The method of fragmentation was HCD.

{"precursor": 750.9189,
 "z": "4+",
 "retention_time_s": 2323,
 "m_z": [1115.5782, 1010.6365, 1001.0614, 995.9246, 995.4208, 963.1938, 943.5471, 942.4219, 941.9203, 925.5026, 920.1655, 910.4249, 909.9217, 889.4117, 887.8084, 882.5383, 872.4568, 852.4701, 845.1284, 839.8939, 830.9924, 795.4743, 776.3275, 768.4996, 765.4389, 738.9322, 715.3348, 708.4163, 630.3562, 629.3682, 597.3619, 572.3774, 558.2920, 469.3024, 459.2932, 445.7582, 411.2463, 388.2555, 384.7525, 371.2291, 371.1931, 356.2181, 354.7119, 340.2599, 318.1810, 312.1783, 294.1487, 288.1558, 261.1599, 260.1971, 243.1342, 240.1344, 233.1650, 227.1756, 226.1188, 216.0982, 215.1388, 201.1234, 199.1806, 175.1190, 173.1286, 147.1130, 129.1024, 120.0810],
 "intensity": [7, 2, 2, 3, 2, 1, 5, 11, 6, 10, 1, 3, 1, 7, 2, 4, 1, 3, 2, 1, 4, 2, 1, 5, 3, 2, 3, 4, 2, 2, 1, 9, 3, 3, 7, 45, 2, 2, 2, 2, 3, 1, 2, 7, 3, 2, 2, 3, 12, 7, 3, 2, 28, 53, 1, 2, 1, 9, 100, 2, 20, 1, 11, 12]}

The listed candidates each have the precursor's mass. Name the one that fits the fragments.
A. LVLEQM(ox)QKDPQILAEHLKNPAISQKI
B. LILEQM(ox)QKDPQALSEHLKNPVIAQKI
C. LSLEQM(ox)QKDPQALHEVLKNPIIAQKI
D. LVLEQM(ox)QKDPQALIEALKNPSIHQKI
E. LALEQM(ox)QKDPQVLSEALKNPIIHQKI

B - LILEQM(ox)QKDPQALSEHLKNPVIAQKI. Compare the matched b and y ions: 4 for A, 24 for B, 6 for C, 3 for D and 3 for E.

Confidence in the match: 0.99
Peaks accounted for:
173.1286  internal LS-28
199.1806  a2
201.1234  internal LS
215.1388  internal LE-28
226.1188  internal PQ
227.1756  b2
243.1342  internal LE
260.1971  y2
340.2599  b3
356.2181  internal ILE
371.1931  internal LEQ
371.2291  y3-17
384.7525  y7(2+)
388.2555  y3
459.2932  y4
469.3024  b4
558.2920  b9(2+)
572.3774  y5
597.3619  b5
629.3682  y17(3+)
738.9322  y13(2+)
768.4996  y7
795.4743  y14(2+)
830.9924  y15(2+)
872.4568  b7
882.5383  y8
887.8084  y23(3+)
925.5026  y24(3+)
943.5471  y17(2+)
963.1938  y25(3+)
1001.0614  y18(2+)
1010.6365  y9
1115.5782  b9